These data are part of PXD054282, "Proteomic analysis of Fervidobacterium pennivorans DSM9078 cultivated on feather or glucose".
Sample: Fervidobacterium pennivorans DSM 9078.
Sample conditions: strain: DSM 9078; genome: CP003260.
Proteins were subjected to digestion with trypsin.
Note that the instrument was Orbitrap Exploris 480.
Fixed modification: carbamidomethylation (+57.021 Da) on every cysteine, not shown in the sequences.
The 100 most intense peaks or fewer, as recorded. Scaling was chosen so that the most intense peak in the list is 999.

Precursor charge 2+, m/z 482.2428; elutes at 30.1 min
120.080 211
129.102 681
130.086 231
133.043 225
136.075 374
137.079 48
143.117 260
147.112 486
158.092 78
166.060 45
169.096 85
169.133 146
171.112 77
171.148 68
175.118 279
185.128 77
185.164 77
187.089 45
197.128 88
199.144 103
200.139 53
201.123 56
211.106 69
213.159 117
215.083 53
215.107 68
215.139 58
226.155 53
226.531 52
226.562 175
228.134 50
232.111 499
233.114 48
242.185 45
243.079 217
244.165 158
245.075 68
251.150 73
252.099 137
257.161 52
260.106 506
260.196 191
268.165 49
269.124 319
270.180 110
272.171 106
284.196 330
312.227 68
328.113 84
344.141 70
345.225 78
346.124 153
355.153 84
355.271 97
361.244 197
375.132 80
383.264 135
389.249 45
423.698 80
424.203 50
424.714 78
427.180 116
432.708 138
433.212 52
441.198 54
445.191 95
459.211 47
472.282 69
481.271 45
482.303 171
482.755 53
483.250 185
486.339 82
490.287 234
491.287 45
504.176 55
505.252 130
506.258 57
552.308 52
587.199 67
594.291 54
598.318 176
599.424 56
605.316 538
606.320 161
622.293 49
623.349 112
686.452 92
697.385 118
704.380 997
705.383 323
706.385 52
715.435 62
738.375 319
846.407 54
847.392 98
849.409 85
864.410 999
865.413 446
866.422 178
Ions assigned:
- 129.102: y1-H2O
- 130.086: y1-NH3
- 133.043: imm(C(cam))
- 147.112: y1
- 232.111: a2
- 233.114: a2 isotope
- 242.185: y2-H2O
- 260.106: b2
- 260.196: y2
- 328.113: internal DET-H2O
- 344.141: internal VDE
- 346.124: internal DET
- 361.244: y3
- 375.132: internal CVD
- 432.708: y7^2+
- 433.212: y7^2+ isotope
- 445.191: internal VDET
- 459.211: internal DETL
- 490.287: y4
- 491.287: y4 isotope
- 504.176: internal CVDE
- 605.316: y5
- 606.320: y5 isotope
- 704.380: y6
- 705.383: y6 isotope
- 706.385: y6 2nd isotope
- 846.407: y7-H2O
- 847.392: y7-NH3
- 864.410: y7
- 865.413: y7 isotope
- 866.422: y7 2nd isotope
Possible identities:
- VCVDETLK (very strong)
Modified residues: only the fixed ones; Theoretical neutral mass: 962.4743 Da; Bonds covered: 7 of 7; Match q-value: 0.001; Protein: Phosphatase, C-terminal domain of histone macro H2A1 like protein (Ferpe_0386, H9UAI3)